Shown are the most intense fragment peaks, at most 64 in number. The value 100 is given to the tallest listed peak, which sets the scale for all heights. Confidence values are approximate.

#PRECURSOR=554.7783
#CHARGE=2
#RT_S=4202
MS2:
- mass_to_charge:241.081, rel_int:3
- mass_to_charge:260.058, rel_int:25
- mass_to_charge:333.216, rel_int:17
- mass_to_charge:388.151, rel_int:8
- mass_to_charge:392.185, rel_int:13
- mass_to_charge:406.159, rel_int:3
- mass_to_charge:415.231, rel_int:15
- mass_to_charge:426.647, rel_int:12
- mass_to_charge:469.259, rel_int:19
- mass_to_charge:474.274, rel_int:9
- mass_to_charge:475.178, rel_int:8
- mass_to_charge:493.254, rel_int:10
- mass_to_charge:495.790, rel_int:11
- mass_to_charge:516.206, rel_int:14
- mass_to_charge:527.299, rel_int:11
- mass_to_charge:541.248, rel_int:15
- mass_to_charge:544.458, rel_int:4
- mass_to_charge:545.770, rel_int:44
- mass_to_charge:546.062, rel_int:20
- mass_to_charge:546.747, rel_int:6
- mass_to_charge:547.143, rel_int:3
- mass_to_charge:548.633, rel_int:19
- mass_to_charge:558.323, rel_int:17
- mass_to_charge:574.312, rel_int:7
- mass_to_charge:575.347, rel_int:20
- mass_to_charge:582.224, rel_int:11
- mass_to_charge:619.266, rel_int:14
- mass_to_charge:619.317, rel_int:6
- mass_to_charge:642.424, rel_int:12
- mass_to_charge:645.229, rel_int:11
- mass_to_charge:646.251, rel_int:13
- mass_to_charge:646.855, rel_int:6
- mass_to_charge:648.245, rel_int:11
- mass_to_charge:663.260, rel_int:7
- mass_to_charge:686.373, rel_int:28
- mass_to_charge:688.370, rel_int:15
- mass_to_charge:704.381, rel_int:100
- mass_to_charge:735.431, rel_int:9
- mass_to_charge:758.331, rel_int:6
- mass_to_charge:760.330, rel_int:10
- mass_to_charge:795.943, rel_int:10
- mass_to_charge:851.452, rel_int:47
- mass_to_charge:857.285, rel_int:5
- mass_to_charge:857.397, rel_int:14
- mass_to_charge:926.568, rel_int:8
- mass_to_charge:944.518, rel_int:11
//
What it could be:
1) QEFEELVSK: 0.99
Molecular formula: C49H77N11O18 | Mass error: -2.5 ppm | Explained intensity: 48% | Bond coverage: 5 of 8 | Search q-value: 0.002
Fragment assignments: 241.081 (b2-NH3) | 333.216 (y3) | 388.151 (b3-NH3) | 406.159 (int. EFE) | 516.206 (b4-H2O) | 545.770 (precursor-H2O^2+) | 558.323 (y5-NH3) | 575.347 (y5) | 663.260 (b5) | 686.373 (y6-H2O) | 704.381 (y6) | 758.331 (b6-H2O) | 851.452 (y7) | 857.397 (b7-H2O)

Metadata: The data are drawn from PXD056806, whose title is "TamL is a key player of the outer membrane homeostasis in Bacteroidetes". Species: Flavobacterium johnsoniae. Sample conditions: medium: CYE medium. The protein sample was treated with trypsin for digestion. The spectra were recorded on timsTOF Pro.